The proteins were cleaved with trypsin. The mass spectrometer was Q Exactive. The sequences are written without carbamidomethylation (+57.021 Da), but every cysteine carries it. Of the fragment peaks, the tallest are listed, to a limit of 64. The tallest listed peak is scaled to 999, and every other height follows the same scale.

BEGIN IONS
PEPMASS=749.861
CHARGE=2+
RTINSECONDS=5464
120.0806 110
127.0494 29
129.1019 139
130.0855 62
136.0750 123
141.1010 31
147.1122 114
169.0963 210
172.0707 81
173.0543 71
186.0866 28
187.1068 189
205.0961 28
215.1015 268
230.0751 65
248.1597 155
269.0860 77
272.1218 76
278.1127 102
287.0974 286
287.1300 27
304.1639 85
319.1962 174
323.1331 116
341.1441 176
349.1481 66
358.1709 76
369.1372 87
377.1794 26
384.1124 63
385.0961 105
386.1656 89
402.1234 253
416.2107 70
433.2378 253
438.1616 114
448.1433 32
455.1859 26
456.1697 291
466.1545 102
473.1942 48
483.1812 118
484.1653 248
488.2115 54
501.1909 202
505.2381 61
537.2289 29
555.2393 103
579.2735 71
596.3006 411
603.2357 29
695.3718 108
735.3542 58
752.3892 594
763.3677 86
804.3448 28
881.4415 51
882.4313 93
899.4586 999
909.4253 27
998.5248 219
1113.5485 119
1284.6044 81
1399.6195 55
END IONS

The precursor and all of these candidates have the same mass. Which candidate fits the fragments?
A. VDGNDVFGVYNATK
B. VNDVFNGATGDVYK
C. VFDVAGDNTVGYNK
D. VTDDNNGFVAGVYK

The answer is A.

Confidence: very high
Assigned peaks: imm(F) 120.0806; y_1-H2O 129.1019; y_1-NH3 130.0855; imm(Y) 136.0750; y_1 147.1122; GN internal 172.0707; DG internal 173.0543; NA internal 186.0866; a_2 187.1068; FG internal 205.0961; b_2 215.1015; ND internal 230.0751; y_2 248.1597; b_3 272.1218; YN internal 278.1127; DGN internal 287.0974; VFG internal 304.1639; y_3 319.1962; YNA internal 349.1481; a_4 358.1709; b_4-NH3 369.1372; VYN internal 377.1794; b_4 386.1656; DGND internal 402.1234; y_4-NH3 416.2107; y_4 433.2378; a_5 473.1942; b_5-H2O 483.1812; b_5-NH3 484.1653; b_5 501.1909; y_5-NH3 579.2735; y_5 596.3006; y_6 695.3718; y_7 752.3892; b_8 804.3448; y_8-H2O 881.4415; y_8-NH3 882.4313; y_8 899.4586; y_9 998.5248; y_10 1113.5485; y_12 1284.6044